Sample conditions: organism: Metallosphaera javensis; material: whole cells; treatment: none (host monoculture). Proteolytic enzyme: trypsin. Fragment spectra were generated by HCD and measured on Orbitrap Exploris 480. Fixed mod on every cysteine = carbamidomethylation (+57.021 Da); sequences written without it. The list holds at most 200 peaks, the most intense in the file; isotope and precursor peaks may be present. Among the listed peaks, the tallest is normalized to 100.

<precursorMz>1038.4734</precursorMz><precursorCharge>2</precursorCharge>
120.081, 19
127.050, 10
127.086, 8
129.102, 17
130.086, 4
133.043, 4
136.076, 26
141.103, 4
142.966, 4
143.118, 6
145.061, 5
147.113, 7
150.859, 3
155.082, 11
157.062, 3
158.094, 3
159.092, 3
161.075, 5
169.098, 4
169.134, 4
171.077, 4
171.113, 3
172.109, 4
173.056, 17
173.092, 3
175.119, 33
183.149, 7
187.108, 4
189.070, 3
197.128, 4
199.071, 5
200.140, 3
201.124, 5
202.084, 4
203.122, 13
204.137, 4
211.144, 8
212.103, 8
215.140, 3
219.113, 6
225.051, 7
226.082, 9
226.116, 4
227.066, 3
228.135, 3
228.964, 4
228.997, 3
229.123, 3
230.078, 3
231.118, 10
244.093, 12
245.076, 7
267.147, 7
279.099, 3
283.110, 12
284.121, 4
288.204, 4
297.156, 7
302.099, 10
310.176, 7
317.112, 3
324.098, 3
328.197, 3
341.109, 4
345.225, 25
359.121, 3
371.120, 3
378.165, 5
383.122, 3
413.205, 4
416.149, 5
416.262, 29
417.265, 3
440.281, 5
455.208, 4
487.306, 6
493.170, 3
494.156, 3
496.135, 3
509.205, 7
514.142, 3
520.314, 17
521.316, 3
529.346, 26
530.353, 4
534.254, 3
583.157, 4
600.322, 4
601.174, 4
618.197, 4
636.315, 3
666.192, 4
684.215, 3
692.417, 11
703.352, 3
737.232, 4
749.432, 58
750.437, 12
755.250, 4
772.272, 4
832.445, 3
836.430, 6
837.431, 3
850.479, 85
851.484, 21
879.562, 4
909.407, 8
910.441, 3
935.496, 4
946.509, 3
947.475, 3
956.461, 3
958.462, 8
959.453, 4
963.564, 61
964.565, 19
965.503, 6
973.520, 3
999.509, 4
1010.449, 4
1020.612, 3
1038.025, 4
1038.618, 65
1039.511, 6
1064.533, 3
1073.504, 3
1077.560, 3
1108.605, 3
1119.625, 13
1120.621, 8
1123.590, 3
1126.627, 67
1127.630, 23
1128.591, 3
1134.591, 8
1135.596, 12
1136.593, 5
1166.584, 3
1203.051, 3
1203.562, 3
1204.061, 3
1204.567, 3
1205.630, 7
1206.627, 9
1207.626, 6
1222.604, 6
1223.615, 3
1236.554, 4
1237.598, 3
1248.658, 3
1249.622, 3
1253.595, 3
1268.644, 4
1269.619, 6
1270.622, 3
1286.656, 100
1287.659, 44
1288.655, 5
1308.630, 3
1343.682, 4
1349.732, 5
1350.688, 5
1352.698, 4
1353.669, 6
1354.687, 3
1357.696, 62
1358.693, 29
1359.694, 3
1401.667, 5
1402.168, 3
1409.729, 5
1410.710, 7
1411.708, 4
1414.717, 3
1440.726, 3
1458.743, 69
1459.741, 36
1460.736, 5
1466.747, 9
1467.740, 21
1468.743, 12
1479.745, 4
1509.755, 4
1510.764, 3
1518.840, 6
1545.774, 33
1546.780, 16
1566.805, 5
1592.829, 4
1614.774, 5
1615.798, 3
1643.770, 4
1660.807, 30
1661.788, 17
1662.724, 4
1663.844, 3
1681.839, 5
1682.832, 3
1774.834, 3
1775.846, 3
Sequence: GDENN[Deamidated]STACYLTGYLAGLR, fairly confident
Mods: deamidation on N5
Precursor neutral mass: 2074.932 Da
Order not fixed by the main ion series: G1-D2
Assigned peaks:
- y1, 175.12
- y2, 288.20
- y3, 345.23
- y4, 416.26
- y5, 529.35
- y6, 692.42
- y7, 749.43
- y8, 850.48
- y9, 963.56
- y10, 1126.63
- y11, 1286.66
- y12, 1357.70
- y13, 1458.74
- y14, 1545.77
- y15, 1660.81
- y16, 1774.83
- b2, 173.06
- b3, 302.10
- b6, 618.20
- y1-17, 158.09
- y3-17, 328.20
- y11-18, 1268.64
- y13-18, 1440.73
- y15-17, 1643.77
- b5-17, 514.14
- b6-17, 601.17
- b8-18, 772.27
- a2, 145.06
- int GL-28, 143.12
- int TA-18, 155.08
- int GL, 171.11
- int TA, 173.09
- int LT-18, 197.13
- int NN[Deamidated]-28, 202.08
- int LT, 215.14
- int EN-18, 226.08
- int DE-18, 227.07
- int NN[Deamidated], 230.08
- int EN, 244.09
- int DE, 245.08
- int NN[Deamidated]S, 317.11
- int DEN-18, 341.11
- int DEN, 359.12
- imm. C(cam), 133.04
- imm. Y, 136.08
- y4 isotope, 417.27
- y5 isotope, 530.35
- y7 isotope, 750.44
- y8 isotope, 851.48
- y9 isotope, 964.57
- y10 isotope, 1127.63
- y11 isotope, 1287.66
- y11 2nd isotope, 1288.66
- y12 isotope, 1358.69
- y12 2nd isotope, 1359.69
- y13 isotope, 1459.74
- y13 2nd isotope, 1460.74
- y14 isotope, 1546.78
- y16 isotope, 1775.85